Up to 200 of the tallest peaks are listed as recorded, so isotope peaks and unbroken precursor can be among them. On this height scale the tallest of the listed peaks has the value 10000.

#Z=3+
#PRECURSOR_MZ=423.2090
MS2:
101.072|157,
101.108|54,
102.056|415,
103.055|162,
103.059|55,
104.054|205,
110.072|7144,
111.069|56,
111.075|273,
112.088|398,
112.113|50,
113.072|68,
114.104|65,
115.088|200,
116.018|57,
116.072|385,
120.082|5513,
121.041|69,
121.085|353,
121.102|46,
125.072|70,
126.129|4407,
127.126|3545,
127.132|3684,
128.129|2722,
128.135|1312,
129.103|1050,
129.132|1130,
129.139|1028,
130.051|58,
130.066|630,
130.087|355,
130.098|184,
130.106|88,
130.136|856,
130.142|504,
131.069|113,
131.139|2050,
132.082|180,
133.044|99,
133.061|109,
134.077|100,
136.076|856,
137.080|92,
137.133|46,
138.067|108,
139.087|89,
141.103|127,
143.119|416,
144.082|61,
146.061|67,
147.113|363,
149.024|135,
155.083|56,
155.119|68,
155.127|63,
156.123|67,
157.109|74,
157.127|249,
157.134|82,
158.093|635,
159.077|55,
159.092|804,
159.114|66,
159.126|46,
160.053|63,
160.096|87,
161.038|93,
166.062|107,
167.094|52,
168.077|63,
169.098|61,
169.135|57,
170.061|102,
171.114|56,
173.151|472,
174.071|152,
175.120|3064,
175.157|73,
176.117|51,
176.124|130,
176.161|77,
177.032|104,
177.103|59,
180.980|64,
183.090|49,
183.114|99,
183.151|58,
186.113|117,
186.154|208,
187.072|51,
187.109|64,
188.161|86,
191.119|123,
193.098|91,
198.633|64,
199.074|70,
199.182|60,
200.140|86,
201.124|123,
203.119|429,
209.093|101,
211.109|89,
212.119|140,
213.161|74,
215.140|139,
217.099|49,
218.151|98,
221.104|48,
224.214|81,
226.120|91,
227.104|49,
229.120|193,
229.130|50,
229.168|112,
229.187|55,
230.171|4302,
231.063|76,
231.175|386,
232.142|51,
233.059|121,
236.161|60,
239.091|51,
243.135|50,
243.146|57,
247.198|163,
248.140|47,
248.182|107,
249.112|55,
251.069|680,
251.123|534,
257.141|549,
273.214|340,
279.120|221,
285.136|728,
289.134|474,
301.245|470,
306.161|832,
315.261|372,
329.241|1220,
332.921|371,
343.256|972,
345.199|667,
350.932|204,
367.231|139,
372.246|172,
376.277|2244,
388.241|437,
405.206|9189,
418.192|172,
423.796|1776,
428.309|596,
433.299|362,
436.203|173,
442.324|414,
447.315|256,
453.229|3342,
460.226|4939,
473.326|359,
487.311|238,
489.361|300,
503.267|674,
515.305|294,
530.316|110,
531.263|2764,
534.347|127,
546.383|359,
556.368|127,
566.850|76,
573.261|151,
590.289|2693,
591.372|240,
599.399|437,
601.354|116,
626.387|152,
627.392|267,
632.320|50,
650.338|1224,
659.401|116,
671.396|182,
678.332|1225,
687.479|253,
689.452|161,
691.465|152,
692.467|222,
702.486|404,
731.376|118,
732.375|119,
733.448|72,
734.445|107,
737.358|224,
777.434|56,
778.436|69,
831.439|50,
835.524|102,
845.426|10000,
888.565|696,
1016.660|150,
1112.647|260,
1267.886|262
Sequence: [+229.1629]-DDAFHFMR
Estimated confidence: 99%
Also possible: none found
PTMs: a TMT 6/10/11-plex tag on the N-terminus | Elemental formula: C54[13C]4H83N14[15N]O15S | Explained intensity: 56% | Backbone bonds with an ion: 7 of 7 | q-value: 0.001 | Protein: Alpha-E domain-containing protein (H16_A1181, Q0KCE9) | Observed mass: 1266.605 Da | Order not shown by the fragments: none
Assigned peaks: [(110.072, "imm. H"), (120.082, "imm. F"), (460.226, "b2"), (126.129, "tag reporter"), (230.171, "cleaved tag"), (127.132, "tag reporter"), (127.126, "tag reporter"), (453.229, "y3"), (175.120, "y1"), (531.263, "b3"), (128.129, "tag reporter"), (590.289, "y4"), (131.139, "tag reporter"), (128.135, "tag reporter"), (678.332, "b4"), (650.338, "a4"), (129.132, "tag reporter"), (129.139, "tag reporter"), (130.136, "tag reporter"), (306.161, "y2"), (285.136, "int. FH"), (503.267, "a3"), (345.199, "b1"), (158.093, "y1-17"), (257.141, "int. FH-28"), (251.123, "int. FM-28"), (130.142, "tag reporter"), (289.134, "y2-17"), (112.088, "imm. R-17"), (231.175, "cleaved tag 13C"), (121.085, "imm. F 13C"), (111.075, "imm. H 13C"), (737.358, "y5"), (279.120, "int. FM"), (104.054, "imm. M"), (436.203, "y3-17"), (573.261, "y4-17"), (176.124, "y1 13C"), (157.109, "y1-18"), (159.077, "int. DA-28"), (187.072, "int. DA")]

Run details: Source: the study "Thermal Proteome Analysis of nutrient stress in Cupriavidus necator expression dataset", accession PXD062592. Sample: Cupriavidus necator H16. Digestion enzyme: trypsin. MS used: Q Exactive. Note that fragments of known charge are reported as if singly charged.